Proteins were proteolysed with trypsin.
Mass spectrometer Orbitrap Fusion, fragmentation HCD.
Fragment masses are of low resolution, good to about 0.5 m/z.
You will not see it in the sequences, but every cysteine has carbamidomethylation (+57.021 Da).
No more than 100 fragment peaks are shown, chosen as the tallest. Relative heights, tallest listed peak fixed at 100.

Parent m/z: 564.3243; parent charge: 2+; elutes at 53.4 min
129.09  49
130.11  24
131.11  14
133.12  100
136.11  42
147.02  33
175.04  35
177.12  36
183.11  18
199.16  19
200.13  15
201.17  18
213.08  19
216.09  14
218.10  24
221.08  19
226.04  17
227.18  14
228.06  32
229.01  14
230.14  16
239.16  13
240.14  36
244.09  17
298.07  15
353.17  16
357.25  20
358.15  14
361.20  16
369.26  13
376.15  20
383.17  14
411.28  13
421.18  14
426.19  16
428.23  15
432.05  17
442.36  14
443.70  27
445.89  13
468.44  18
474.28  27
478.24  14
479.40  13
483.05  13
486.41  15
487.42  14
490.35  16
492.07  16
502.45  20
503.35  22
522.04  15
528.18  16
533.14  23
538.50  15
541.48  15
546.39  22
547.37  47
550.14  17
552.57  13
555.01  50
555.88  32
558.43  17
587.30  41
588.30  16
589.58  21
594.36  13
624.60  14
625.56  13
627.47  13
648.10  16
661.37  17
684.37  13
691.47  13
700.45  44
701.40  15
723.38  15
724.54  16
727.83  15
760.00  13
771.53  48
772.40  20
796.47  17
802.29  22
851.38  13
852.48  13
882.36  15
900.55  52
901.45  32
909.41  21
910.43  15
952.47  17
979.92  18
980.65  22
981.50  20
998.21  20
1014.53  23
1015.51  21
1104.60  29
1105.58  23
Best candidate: INEALLIADR (very high)
Molecular formula: C49H86N14O16; Cleavages seen: 8 of 9; Neutral mass: 1126.634 Da; Stretches of unproven order: A8-D9
Peak assignments:
y(8)	900.55
parent-H2O++	555.01
y(7)	771.53
y(6)	700.45
y(5)	587.30
y(1)	175.04
b(2)	228.06
y(8) M+1	901.45
y(4)	474.28
y(9)	1014.53
b(3)	357.25
y(7) M+1	772.40
y(3)	361.20
y(5) M+1	588.30
y(6) M+1	701.40
b(4)	428.23
b(4)-NH3	411.28